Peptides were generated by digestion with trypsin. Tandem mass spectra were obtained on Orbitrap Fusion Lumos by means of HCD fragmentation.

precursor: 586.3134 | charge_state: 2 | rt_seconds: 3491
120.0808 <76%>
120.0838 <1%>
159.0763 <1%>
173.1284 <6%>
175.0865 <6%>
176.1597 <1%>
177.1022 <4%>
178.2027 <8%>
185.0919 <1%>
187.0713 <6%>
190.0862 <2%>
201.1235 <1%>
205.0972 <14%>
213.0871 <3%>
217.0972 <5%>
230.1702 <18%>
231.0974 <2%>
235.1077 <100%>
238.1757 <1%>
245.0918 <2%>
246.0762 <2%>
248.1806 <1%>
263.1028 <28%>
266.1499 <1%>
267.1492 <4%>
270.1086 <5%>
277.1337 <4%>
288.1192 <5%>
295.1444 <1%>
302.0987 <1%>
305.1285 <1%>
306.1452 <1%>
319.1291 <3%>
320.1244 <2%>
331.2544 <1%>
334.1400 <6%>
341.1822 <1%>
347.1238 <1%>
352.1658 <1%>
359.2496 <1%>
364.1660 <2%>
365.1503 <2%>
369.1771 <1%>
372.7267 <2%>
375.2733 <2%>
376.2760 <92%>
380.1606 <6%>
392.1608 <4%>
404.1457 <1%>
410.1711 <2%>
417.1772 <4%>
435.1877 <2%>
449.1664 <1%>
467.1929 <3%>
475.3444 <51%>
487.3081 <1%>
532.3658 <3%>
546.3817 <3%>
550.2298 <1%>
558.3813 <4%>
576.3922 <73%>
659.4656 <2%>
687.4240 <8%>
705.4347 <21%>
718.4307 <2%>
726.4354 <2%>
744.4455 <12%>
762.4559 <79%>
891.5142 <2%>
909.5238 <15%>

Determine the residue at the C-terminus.
Lysine, symbol K.

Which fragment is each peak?
y1 (376.28), y2 (475.34), y3 (576.39), y4 (705.43), y5 (762.46), y6 (909.52), b2 (263.10), b3 (410.17), b4 (467.19), y1-NH3 (359.25), y3-H2O (558.38), y4-H2O (687.42), y5-H2O (744.45), y5-H2O²⁺ (372.73), y6-H2O (891.51), b2-H2O (245.09), b3-H2O (392.16), a2 (235.11), int(GE-CO) (159.08), int(TV-CO) (173.13), int(FG-CO) (177.10), int(GE) (187.07), int(TV) (201.12), int(FG) (205.10), int(ET-H2O) (213.09), int(ET) (231.10), int(FF-CO) (267.15), int(GET-H2O) (270.11), int(GET) (288.12), int(FF) (295.14), int(FGE) (334.14), int(FFG) (352.17), int(FGET) (435.19), imm F (120.08), tag ion (230.17)

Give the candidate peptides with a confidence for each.
DFFGETVK[TMT6plex] (99%)

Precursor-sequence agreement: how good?
Theory gives m/z 586.3135; the error is then -0.1 ppm.

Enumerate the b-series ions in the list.
b2, b3 and b4.

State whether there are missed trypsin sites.
Missed sites: 0.